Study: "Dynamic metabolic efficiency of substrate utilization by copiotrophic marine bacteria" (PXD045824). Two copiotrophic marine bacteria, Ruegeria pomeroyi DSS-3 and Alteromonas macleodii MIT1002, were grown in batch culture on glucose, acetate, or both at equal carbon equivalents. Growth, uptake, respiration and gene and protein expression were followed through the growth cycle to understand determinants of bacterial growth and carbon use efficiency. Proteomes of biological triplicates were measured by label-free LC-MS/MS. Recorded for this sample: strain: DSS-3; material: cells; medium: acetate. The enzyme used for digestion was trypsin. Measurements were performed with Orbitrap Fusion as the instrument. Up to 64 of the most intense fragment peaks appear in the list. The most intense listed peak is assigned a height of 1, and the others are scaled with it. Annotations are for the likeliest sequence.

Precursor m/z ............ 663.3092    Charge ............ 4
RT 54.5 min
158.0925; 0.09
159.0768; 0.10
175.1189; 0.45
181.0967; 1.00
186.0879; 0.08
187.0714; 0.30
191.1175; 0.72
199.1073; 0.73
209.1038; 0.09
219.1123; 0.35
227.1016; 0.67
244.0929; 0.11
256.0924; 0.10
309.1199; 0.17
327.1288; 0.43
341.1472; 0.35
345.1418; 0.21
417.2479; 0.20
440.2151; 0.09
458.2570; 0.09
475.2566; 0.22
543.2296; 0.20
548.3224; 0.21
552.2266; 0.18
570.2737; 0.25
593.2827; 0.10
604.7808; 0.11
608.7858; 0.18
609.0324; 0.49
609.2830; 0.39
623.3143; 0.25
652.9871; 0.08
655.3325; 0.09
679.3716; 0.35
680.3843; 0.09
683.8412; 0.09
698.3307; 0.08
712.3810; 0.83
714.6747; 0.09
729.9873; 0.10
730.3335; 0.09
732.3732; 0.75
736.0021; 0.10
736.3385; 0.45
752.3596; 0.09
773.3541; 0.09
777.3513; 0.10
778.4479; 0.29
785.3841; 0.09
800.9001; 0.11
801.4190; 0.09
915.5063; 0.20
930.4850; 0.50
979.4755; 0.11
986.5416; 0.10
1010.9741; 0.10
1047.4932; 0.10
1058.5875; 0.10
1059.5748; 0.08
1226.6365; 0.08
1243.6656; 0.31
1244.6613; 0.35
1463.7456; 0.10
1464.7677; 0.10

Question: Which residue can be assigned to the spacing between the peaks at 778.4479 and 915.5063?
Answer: It works out to 137.0584, which fits histidine (H) (residue mass 137.0589).

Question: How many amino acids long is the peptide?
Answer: It has 25 residues.

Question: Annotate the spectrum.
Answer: 417.25 [y4] | 679.37 [y6 +YV] | 778.45 [y7 +V] | 915.51 [y8 +H] | 458.26 [y8^2+] | 986.54 [y9 +A] | 655.33 [y12^2+ +EGH] | 683.84 [y13^2+ +G] | 1463.75 [y14 +P] | 732.37 [y14^2+] | 800.90 [y15^2+ +H] | 1010.97 [y19^2+] | 736.00 [y21^3+ +NA] | 608.79 [y23^4+ +PE] | 219.11 [b2 +FA] | 191.12 [a2] | 244.09 [internal GEG] | 341.15 [internal PEN] | 609.03 [y23^4+ 13C] | 609.28 [y23^4+ 13C2]

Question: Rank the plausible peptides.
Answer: FAPENASAM[+15.9949]DHPGEGHAHVYVNGVK
Reliability: 0.99
Other possibilities: -